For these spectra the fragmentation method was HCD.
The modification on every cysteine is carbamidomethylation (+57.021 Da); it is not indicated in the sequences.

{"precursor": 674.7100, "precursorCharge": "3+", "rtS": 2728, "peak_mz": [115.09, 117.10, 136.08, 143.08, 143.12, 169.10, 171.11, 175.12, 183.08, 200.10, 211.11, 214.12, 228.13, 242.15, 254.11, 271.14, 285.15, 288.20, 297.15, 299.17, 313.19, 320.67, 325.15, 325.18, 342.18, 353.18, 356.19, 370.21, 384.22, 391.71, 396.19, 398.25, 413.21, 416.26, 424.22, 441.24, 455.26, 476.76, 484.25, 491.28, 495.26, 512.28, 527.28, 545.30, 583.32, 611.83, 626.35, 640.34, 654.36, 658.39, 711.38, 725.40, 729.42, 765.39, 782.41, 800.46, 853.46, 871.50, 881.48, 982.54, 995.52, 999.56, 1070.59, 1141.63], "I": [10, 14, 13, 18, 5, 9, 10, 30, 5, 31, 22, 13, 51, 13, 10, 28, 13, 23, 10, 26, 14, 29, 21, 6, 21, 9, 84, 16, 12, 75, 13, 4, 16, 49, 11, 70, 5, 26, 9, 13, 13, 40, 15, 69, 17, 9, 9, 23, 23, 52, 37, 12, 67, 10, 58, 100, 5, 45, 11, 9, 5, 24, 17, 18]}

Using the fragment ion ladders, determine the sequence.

The precursor ion at m/z 674.7100 carries charge 3+, so its neutral mass is 2021.108 Da.

Starting from water plus a proton (19.018), the y series reads from the C-terminus:
y1 175.12: +156.10 = R
y2 288.20: +113.08 = L/I
y3 416.26: +128.06 = Q
y4 545.30: +129.04 = E
y5 658.39: +113.09 = L/I
y6 729.42: +71.03 = A
y7 800.46: +71.04 = A
y8 871.50: +71.04 = A
y9 999.56: +128.06 = Q
y10 1070.59: +71.03 = A
y11 1141.63: +71.04 = A
Mass difference, last y ion to MH+: 880.49 = a gap, not read here

Start at 1.007 (a proton) and follow the b series from the N-terminus:
b2 228.13: +227.12 = a gap (could be A + R, or L/I + N, or Q + V, in either order)
b3 299.17: +71.04 = A
b4 370.21: +71.04 = A
b5 441.24: +71.03 = A
b6 512.28: +71.04 = A
b7 640.34: +128.06 = Q
b8 711.38: +71.04 = A
b9 782.41: +71.03 = A
b10 881.48: +99.07 = V

Combined: <gap 227.12>AAAAQAAVAAQAAALEQLR. These steps give only the mass of each gap. Mass does not tell L from I, so L stands for either.

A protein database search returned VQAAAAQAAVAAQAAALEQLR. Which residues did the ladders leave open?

- VQ: calculated 227.127, observed 227.12
Calculated mass 2021.102 Da; observed 2021.108 Da.

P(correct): 90%
Ions assigned:
- 175.12: y1
- 288.20: y2
- 416.26: y3
- 545.30: y4
- 658.39: y5
- 729.42: y6
- 800.46: y7
- 871.50: y8
- 999.56: y9
- 1070.59: y10
- 1141.63: y11
- 228.13: b2
- 299.17: b3
- 370.21: b4
- 441.24: b5
- 512.28: b6
- 640.34: b7
- 711.38: b8
- 782.41: b9
- 881.48: b10
- 398.25: y3-H2O
- 982.54: y9-NH3
- 491.28: y9-H2O²⁺
- 211.11: b2-NH3
- 353.18: b4-NH3
- 424.22: b5-NH3
- 495.26: b6-NH3
- 115.09: internal-AA-CO
- 143.08: internal-AA
- 143.12: internal-AV-CO
- 171.11: internal-AV
- 200.10: internal-QA
- 214.12: internal-AAA
- 242.15: internal-QL
- 271.14: internal-QAA
- 285.15: internal-AAAA
- 313.19: internal-AAVA
- 342.18: internal-QAAA